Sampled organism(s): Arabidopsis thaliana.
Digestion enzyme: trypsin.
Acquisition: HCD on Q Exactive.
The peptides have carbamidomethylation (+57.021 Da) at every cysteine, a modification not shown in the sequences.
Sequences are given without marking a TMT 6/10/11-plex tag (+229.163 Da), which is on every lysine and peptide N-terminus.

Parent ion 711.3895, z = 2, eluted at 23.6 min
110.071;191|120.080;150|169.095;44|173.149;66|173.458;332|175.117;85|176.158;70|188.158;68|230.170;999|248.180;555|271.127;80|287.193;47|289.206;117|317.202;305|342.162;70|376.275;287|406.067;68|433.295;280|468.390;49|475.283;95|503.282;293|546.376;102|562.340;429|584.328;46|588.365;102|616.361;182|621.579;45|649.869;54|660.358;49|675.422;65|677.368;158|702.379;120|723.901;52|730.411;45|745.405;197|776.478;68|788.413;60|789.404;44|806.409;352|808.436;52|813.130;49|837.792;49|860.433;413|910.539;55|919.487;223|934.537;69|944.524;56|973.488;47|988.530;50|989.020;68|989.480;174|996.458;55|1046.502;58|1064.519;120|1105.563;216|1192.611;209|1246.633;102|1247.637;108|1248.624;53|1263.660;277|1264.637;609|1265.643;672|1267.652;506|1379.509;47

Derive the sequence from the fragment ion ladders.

Given a precursor m/z of 711.3895 and a charge of 2+, the neutral mass equals 1420.764 Da.

The y ladder begins at 19.018 (water plus a proton) and is read from the C-terminus:
y1 376.275: +357.257 = K(+229.16)
y2 433.295: +57.020 = G
y3 562.340: +129.045 = E
y4 677.368: +115.028 = D
y5 806.409: +129.041 = E
y6 919.487: +113.078 = L/I
y7 1105.563: +186.076 = W
Last y ion to whole peptide (MH+): 316.21 = S with the terminal +229.16

b ladder, starting at 1.007 for a proton, read from the N-terminus:
b1 317.202: +316.195 = S with the terminal +229.16
b2 503.282: +186.080 = W
b3 616.361: +113.079 = L/I
b4 745.405: +129.044 = E
b5 860.433: +115.028 = D
b6 989.480: +129.047 = E
b7 1046.502: +57.022 = G
Whole peptide (MH+, less water) minus the last b ion: 357.26 = K(+229.16)

The matched sequence, SWIEDEGK, has a theoretical mass of 1420.760 Da. The ladders do not distinguish L from I.

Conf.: secure, 99%
Fragment annotation: y1 376.275, y2 433.295, y3 562.340, y4 677.368, y5 806.409, y6 919.487, y7 1105.563, b1 317.202, b2 503.282, b3 616.361, b4 745.405, b5 860.433, b6 989.480, b7 1046.502, a1 289.206, a2 475.283, a3 588.365, p-H2O++ 702.379, whole tag 230.170